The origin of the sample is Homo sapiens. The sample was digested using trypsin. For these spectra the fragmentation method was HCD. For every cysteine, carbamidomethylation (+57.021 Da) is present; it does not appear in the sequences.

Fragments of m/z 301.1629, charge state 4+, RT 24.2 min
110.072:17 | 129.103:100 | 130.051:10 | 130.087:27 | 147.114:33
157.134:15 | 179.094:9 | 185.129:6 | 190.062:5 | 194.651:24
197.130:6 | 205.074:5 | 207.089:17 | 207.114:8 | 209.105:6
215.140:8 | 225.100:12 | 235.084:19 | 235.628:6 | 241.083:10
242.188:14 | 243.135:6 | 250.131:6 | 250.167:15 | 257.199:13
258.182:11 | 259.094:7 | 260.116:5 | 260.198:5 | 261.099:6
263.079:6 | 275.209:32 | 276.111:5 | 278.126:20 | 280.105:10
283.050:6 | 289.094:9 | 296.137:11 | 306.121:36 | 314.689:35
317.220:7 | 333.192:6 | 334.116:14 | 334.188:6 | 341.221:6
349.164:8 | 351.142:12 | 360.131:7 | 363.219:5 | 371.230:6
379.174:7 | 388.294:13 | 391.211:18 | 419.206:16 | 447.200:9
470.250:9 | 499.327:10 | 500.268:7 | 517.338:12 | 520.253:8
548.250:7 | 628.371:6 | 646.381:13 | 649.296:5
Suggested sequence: M[Oxidation]SHALEEIKK [very high, 99%]
Chemical formula: C51H88N14O17S
Calculated monoisotopic mass: 1200.6173 Da
Explained intensity: 50%
Cleavages seen: 5 of 9
Source protein: KH domain-containing, RNA-binding, signal transduction-associated protein 2 (KHDRBS2, Q5VWX1)
Residues: 148-157
Taxon: Homo sapiens
Measured neutral mass: 1200.622 Da
Order not shown by the fragments: M1-L5
Ion assignments:
110.072  H immonium
129.103  y_1-H2O
130.087  y_1-NH3
147.114  y_1
194.651  y_3²⁺
250.167  y_4-H2O²⁺
257.199  y_2-H2O
258.182  y_2-NH3
275.209  y_2
278.126  int SHA-H2O
296.137  int SHA
314.689  y_5-H2O²⁺
371.230  y_6-H2O²⁺
379.174  b_4-CH4SO
388.294  y_3
499.327  y_4-H2O
517.338  y_4
628.371  y_5-H2O
646.381  y_5